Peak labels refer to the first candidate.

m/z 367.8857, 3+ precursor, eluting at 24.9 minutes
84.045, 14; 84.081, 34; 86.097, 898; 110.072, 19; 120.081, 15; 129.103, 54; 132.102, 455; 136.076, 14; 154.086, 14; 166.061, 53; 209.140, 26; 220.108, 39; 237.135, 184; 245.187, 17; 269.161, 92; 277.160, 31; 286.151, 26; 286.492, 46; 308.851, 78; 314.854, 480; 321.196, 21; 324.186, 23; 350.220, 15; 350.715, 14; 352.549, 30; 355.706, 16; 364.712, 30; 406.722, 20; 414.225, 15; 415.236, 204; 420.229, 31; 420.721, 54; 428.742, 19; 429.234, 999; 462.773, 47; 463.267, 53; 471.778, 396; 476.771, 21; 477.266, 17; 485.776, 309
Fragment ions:
Imm-E-H2O: 84.045
Imm-K-NH3: 84.081
Imm-L/I: 86.097
y1: 132.102
y2: 245.187
b2: 286.151
b5++: 321.196
b6-H2O++: 355.706
b6++: 364.712
b7-H2O++: 420.229
b7-NH3++: 420.721
b7++: 429.234
b8-H2O++: 476.771
b8-NH3++: 477.266
b8++: 485.776
Putative IDs:
1) REKARSELL [confident]
Mods: none
Elemental formula: C46H84N16O15
Error: +4.6 ppm
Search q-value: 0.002
Source protein: General transcription factor 3C polypeptide 1 (GTF3C1, Q12789)
Taxon: Homo sapiens

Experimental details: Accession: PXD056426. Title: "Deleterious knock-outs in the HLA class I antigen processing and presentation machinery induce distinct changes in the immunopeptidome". Material from Homo sapiens was analysed. Experimental condition: strain: HAP1; material: cultured cells; extract: HLA class I immunopeptides (W6/32 immunoprecipitation). The samples were not digested with a protease. Fragmentation was carried out by HCD, with Q Exactive HF as the instrument.